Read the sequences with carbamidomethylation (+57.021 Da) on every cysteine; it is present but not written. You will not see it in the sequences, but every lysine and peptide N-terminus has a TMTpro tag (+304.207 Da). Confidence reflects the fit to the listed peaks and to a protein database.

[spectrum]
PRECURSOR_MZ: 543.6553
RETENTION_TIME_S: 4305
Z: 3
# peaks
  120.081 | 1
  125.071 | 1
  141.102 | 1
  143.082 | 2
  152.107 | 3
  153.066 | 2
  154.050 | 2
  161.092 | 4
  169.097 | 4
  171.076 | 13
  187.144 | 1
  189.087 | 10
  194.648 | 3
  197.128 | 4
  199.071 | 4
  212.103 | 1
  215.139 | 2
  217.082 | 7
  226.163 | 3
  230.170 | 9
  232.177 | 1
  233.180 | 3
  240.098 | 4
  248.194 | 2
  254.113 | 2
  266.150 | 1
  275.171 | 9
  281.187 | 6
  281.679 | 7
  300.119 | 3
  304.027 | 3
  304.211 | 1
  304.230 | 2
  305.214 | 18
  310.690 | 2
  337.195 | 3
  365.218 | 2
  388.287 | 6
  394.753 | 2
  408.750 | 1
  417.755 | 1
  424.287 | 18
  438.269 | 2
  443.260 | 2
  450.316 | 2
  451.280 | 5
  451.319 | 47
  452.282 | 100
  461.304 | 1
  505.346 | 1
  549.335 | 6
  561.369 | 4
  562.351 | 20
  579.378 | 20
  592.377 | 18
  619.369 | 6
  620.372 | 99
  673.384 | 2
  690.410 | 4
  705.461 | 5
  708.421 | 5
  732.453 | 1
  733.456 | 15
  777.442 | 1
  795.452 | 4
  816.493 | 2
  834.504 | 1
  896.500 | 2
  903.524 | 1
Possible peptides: {"FPALTSEQK": 0.99}
Formula: C62[13C]14H123N13[15N]4O21
Calculated monoisotopic mass: 1627.9431 Da
Error: +0.6 ppm
Matched intensity: 82%
Cleavages seen: 8 of 8
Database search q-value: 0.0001
Source protein: Fructose-bisphosphate aldolase B (Aldob, P00884)
Position in protein: 5-13
Organism: Rattus norvegicus
Order not fixed by the main ion series: none
Interpreted peaks:
  452.28 b1
  620.37 b3
  451.32 y1
  579.38 y2
  562.35 y2-NH3
  305.21 tag ion
  424.29 a1
  592.38 a3
  733.46 b4
  171.08 int(TS-H2O)
  189.09 int(TS)
  281.68 y2-NH3²⁺
  217.08 int(SE)
  549.34 b2
  705.46 a4
  708.42 y3
  690.41 y3-H2O
  795.45 y4
  199.07 int(SE-H2O)
  169.10 int(PA)
  161.09 int(TS-CO)
  561.37 y2-H2O
  197.13 int(LT-H2O)
  226.16 y1²⁺
  215.14 int(LT)
  816.49 b5-H2O
  896.50 y5
  903.52 b6-H2O
  141.10 int(PA-CO)
  120.08 imm. F
  187.14 int(LT-CO)
  777.44 y4-H2O
  834.50 b5

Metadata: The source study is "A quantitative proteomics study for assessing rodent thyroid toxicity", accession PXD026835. Organism of origin: Rattus norvegicus. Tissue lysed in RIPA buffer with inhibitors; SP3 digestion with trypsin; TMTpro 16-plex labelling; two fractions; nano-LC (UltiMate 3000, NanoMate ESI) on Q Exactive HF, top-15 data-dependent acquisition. Proteolysis was carried out with trypsin. Peptides were fragmented with HCD and the spectra were recorded on Q Exactive HF.